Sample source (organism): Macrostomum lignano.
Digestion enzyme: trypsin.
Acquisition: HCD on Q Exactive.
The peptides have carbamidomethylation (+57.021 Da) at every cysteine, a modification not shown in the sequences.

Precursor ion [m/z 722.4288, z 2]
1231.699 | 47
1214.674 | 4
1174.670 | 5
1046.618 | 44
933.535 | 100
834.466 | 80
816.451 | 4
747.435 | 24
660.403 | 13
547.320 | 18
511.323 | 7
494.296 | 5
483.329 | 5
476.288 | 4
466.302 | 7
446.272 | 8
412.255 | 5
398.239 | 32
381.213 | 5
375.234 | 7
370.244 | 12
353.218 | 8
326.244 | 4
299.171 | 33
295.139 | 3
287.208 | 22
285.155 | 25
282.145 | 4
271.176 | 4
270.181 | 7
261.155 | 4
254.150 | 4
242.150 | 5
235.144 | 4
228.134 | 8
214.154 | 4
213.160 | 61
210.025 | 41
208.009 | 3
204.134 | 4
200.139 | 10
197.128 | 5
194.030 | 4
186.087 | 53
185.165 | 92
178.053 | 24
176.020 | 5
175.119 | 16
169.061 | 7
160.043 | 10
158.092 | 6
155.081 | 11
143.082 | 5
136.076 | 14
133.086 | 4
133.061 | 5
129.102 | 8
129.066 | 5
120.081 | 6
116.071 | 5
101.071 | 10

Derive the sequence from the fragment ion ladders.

Precursor m/z 722.4288, charge 2+, neutral mass 1442.843 Da.

Stepping through the y ions from the C-terminus, beginning from water plus a proton (19.018):
y1 175.119: +156.101 = R
y3 375.234: +200.115 = possibly L/I + S, or T + V
y4 446.272: +71.038 = A
y5 547.320: +101.048 = T
y6 660.403: +113.083 = L/I
y7 747.435: +87.032 = S
y8 834.466: +87.031 = S
y9 933.535: +99.069 = V
y10 1046.618: +113.083 = L/I
y11 1174.670: +128.052 = Q
y12 1231.699: +57.029 = G
Between the last y ion and the whole peptide (MH+): 212.15 = possibly L/I + V

The b series goes from the N-terminus, and its starting value is a proton (1.007):
b2 213.160: +212.153 = possibly L/I + V
b3 270.181: +57.021 = G
b4 398.239: +128.058 = Q
b5 511.323: +113.084 = L/I

Reading, N- to C-terminus: [212.153 Da]GQLVSSLTA[200.115 Da]R (unresolved stretches are given as masses). Read L as L or I.

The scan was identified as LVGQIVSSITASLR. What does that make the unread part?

Gap 212.153 -> LV (212.152)
Gap 200.115 -> SL (200.116)
The whole peptide comes to 1442.846 Da, against 1442.843 measured.

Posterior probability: 0.99
Labelled peaks: 101.071 [immonium Q], 158.092 [y1-NH3], 175.119 [y1], 185.165 [a2], 186.087 [int. GQ], 213.160 [b2], 214.154 [int. QI-CO], 242.150 [int. QI], 270.181 [b3], 271.176 [y2-NH3], 285.155 [int. VGQ], 299.171 [int. GQI], 370.244 [a4], 375.234 [y3], 381.213 [b4-NH3], 398.239 [b4], 446.272 [y4], 483.329 [a5], 494.296 [b5-NH3], 511.323 [b5], 547.320 [y5], 660.403 [y6], 747.435 [y7], 816.451 [y8-H2O], 834.466 [y8], 933.535 [y9], 1046.618 [y10], 1174.670 [y11], 1214.674 [y12-NH3], 1231.699 [y12]